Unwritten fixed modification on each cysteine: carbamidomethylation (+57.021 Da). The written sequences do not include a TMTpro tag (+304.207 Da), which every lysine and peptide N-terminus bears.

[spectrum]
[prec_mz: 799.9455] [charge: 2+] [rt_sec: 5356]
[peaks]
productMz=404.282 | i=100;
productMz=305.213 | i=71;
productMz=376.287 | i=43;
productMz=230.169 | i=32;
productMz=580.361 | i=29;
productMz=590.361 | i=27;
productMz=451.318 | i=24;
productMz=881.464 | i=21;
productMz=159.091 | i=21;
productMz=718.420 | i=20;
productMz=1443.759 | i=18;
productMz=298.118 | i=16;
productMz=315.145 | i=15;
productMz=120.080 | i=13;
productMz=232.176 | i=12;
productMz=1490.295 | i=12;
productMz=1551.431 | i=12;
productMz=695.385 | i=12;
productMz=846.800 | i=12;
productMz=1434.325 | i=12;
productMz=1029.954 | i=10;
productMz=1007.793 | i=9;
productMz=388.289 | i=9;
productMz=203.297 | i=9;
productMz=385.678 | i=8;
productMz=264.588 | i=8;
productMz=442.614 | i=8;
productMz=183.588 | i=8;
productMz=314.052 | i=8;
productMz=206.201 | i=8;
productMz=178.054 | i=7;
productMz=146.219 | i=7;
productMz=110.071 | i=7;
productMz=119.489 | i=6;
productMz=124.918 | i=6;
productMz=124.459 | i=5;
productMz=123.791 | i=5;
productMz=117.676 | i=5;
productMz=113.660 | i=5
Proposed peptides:
#1 VWQWDEK (confidence 0.99)
Calculated monoisotopic mass: 1597.8750 Da | Backbone bonds with an ion: 6 of 6 | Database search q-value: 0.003 | Protein's organism: Mus musculus
Fragment ions: 404.282 -> b1, 305.213 -> whole tag, 376.287 -> a1, 580.361 -> y2, 590.361 -> b2, 451.318 -> y1, 881.464 -> y4, 159.091 -> imm(W), 718.420 -> b3, 315.145 -> WQ internal, 695.385 -> y3

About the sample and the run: The analysed material came from Mus musculus. Protease for the digest: trypsin. Analysis was carried out on Orbitrap Fusion Lumos.